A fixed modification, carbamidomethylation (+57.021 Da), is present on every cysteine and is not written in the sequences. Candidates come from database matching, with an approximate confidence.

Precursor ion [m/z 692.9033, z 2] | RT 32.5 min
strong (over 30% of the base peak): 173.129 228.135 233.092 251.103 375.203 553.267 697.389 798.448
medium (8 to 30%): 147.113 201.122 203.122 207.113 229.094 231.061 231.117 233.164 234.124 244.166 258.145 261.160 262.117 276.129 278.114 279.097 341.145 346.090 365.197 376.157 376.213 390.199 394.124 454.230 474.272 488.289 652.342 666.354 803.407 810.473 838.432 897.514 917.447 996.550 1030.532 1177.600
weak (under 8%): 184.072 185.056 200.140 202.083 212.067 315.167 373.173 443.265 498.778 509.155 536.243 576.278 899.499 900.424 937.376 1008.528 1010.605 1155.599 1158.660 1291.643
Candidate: INFLVPGNQGVVK
Confidence: probable
Modifications: none; Theoretical neutral mass: 1383.7874 Da; Precursor error: +3.3 ppm; Explained intensity: 29%; Bond coverage: 5 of 12; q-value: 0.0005; Stretches of unproven order: I1-N2, P6-V12
Marked peaks: 147.113 (y1); 200.140 (a2); 228.135 (b2); 375.203 (b3); 474.272 (internal NFLV); 488.289 (b4); 798.448 (y8); 897.514 (y9); 1010.605 (y10)
Likely co-fragmented peptide: YDDDYNNFLNHLYNEK (3+), giving 279.097 (b2); 390.199 (y3); 394.124 (b3); 509.155 (b4); 803.407 (y6); 917.447 (y7); 1030.532 (y8); 1177.600 (y9); 1291.643 (y10)

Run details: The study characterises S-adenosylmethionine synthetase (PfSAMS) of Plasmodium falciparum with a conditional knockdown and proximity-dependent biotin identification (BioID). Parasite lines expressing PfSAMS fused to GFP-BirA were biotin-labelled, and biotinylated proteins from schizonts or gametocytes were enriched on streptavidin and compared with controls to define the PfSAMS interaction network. Enzyme: trypsin. Peptide fragmentation: HCD.